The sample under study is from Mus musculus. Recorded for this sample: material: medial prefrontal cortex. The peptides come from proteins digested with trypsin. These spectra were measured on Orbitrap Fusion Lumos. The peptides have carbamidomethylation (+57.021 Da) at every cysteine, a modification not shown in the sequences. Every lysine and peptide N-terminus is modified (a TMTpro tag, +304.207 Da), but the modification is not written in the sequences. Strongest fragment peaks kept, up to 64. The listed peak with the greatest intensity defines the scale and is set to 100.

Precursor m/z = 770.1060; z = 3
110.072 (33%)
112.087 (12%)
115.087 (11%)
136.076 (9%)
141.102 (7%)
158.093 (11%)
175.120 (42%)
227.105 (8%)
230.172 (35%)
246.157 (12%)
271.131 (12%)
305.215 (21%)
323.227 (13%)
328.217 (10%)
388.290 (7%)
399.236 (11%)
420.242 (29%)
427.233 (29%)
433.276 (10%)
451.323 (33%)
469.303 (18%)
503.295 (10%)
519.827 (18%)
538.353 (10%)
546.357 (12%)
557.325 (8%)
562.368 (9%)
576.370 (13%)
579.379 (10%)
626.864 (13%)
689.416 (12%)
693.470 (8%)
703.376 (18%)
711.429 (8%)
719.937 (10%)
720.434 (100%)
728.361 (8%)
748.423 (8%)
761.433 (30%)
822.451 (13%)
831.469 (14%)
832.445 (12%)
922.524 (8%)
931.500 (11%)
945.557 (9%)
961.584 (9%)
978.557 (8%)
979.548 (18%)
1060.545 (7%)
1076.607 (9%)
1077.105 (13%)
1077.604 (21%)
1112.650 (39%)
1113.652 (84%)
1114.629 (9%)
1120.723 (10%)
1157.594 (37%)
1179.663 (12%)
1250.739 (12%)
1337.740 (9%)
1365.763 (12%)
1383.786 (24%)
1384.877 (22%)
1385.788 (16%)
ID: KAETLPEVEAELSQR
Confidence: 99%
Molecular formula: C88[13C]14H172N22[15N]4O33 | Cleavages seen: 7 of 14 | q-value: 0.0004 | Observed mass: 2307.296 Da | Order not shown by the fragments: K1-E3, P6-E7, V8-E9, A10-E11, L12-Q14
Peak labels: y1 +R 175.120; y4 +LSQ 503.295; y6 +AE 703.376; y10 1157.594; b3^2+ +KAE 469.303; b4^2+ +T 519.827; b5^2+ +L 576.370; b7^2+ +PE 689.416; y1-17 158.093; imm(R-17) 112.087; intact tag 305.215